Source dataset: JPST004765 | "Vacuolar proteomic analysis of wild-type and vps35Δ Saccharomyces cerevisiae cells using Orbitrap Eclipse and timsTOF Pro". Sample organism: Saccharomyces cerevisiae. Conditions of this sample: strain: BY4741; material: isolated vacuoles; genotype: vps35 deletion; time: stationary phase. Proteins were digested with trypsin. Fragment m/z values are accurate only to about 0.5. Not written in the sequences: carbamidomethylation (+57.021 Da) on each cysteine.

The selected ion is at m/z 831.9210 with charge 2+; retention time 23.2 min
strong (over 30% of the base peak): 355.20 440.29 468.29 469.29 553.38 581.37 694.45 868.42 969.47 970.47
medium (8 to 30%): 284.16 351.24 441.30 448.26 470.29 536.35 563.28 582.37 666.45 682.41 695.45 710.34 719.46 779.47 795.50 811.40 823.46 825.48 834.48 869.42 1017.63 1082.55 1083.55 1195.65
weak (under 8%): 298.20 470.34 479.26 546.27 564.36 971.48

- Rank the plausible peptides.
  GPEAIILTGTFDDWK
ID confidence: 0.99

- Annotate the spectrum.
  448.26 y3; 563.28 y4; 710.34 y5; 811.40 y6; 868.42 y7; 969.47 y8; 1082.55 y9; 1195.65 y10; 284.16 b3; 355.20 b4; 468.29 b5; 581.37 b6; 694.45 b7; 795.50 b8; 546.27 y4-NH3; 834.48 b9-H2O; 440.29 a5; 553.38 a6; 666.45 a7; 469.29 b5 isotope; 582.37 b6 isotope; 695.45 b7 isotope; 869.42 y7 isotope; 1083.55 y9 isotope

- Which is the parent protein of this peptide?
  Signal transduction protein MDG1 (MDG1, P53885), residues 15 to 29.

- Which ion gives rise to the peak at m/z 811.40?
  The annotation at m/z 811.40 is y6, which stands for the last 6 residues (TFDDWK), charge 1+.